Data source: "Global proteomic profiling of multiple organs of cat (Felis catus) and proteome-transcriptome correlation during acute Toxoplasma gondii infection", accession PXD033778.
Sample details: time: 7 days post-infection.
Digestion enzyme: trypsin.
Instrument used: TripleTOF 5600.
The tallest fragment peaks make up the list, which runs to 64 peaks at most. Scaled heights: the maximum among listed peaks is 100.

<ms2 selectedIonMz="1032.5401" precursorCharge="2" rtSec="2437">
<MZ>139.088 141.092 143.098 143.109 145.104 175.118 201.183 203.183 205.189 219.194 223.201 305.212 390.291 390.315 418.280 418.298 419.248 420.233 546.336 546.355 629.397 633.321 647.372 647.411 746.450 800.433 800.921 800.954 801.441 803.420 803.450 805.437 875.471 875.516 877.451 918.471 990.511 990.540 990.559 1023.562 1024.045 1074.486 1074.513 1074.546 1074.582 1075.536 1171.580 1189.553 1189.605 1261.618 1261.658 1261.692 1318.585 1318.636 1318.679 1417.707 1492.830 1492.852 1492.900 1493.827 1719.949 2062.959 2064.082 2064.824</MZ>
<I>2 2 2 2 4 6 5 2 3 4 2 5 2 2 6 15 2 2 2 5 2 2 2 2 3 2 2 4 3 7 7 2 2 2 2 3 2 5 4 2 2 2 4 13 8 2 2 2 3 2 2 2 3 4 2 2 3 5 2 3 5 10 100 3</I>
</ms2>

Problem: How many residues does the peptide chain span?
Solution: The peptide has 17 residues.

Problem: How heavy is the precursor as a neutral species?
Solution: It is 2063.066 Da, since (m/z − 1.00728) × 2 gives that value.

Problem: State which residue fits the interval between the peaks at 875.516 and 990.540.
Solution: With a residue mass of 115.027, aspartate (D) matches the gap of 115.024.

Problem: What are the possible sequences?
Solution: (itraq8)-LQTVEDGVDAVQTASAR (99%)

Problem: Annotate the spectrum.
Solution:
175.118 → y1
305.212 → intact tag
418.298 → b1
546.355 → b2
629.397 → b3-H2O
633.321 → y6
647.411 → b3
803.450 → y8
875.516 → b5
918.471 → y9
990.540 → b6
1023.562 → precursor-H2O^2+
1024.045 → precursor-NH3^2+
1074.546 → y11
1171.580 → y12-H2O
1261.658 → b9
1318.636 → y13
1417.707 → y14
2064.082 → precursor